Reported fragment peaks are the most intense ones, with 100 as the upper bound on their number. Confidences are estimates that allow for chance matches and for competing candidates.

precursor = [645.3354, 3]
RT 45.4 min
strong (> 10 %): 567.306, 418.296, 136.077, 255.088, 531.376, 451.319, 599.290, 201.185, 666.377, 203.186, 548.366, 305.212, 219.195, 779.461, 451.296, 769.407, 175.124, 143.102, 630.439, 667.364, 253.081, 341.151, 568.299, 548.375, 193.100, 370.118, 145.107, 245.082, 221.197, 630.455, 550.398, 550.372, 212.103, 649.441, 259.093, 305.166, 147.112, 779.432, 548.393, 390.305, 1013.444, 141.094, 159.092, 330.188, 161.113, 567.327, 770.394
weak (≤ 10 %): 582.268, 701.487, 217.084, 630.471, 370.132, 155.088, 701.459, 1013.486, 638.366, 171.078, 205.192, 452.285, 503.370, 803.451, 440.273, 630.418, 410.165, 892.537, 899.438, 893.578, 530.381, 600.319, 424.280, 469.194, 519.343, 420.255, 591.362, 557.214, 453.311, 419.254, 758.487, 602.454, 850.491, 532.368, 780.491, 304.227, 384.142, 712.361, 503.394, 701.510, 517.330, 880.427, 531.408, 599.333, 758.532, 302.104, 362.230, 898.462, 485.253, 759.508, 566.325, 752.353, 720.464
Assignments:
ion	m/z
y3	485.253
y5	599.290
y7	769.407
y9	1013.486
b1	418.296
b2	531.376
b3	630.455
b4	701.487
y2-NH3	305.166
y5-NH3	582.268
y8-H2O	880.427
a1	390.305
a2	503.394
a3	602.454
Imm-Y	136.077
cleaved tag	305.212
Peptide matches:
1. (itraq8)-LIVAGYDEGIGGYFR (high)
Modified residues: an iTRAQ 8-plex tag on the N-terminus
Elemental formula: C83[13C]7H136N21[15N]O25
Error: -21.1 ppm
Intensity explained: 27%
Backbone bonds with an ion: 8 of 14
Order not fixed by the main ion series: G5-Y6, D7-E8, G9-I10, Y13-R15

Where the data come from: This sample is of Arachis hypogaea origin. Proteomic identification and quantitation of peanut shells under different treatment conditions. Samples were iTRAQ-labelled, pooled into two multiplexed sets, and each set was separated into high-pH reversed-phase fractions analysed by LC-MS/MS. Recorded for this sample: run type: fraction series; material: shell; extract: high-pH reversed-phase peptide fraction; itraq channels: mixed treatment conditions. The proteins had been digested by trypsin. Mass spectrometer used: TripleTOF 5600.